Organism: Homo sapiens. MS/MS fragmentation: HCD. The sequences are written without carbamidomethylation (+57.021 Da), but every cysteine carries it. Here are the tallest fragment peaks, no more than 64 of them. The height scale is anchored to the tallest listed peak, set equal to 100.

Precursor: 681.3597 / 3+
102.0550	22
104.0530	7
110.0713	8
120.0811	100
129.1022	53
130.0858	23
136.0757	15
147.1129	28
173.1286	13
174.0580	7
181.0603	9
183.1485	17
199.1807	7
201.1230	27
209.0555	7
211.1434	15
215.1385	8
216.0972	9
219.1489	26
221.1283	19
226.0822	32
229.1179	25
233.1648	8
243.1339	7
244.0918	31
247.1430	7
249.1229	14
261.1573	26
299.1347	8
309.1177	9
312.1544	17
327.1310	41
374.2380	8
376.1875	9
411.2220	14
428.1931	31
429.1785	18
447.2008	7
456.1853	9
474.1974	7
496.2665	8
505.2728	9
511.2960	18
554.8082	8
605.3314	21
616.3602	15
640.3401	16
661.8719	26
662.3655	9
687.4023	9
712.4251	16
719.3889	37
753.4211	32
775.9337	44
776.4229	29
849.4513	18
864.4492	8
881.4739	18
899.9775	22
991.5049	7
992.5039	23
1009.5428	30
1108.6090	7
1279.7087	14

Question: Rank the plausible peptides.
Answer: ENTFLDLTVQQIEHLNK, almost certain

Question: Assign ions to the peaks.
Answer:
- 102.0550: a1
- 110.0713: immonium H
- 120.0811: immonium F
- 129.1022: y1-H2O
- 130.0858: y1-NH3
- 147.1129: y1
- 173.1286: int. TV-CO
- 201.1230: int. TV
- 215.1385: int. LT
- 216.0972: a2
- 221.1283: int. TF-CO
- 226.0822: b2-H2O
- 229.1179: int. LD
- 243.1339: int. IE
- 244.0918: b2
- 249.1229: int. TF
- 261.1573: y2
- 327.1310: b3-H2O
- 374.2380: y3
- 376.1875: int. FLD
- 474.1974: b4-H2O
- 496.2665: y8-H2O²⁺
- 505.2728: y8²⁺
- 511.2960: y4
- 554.8082: y9²⁺
- 605.3314: y10²⁺
- 640.3401: y5
- 661.8719: y11²⁺
- 719.3889: y12²⁺
- 753.4211: y6
- 775.9337: y13²⁺
- 849.4513: y14²⁺
- 864.4492: y7-NH3
- 881.4739: y7
- 899.9775: y15²⁺
- 992.5039: y8-NH3
- 1009.5428: y8
- 1108.6090: y9

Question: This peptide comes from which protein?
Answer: UTP--glucose-1-phosphate uridylyltransferase (UGP2, Q16851), residues 135 to 151.

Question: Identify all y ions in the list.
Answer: y1, y2, y3, y4, y5, y6, y7, y8, y9, y10, y11, y12, y13, y14 and y15.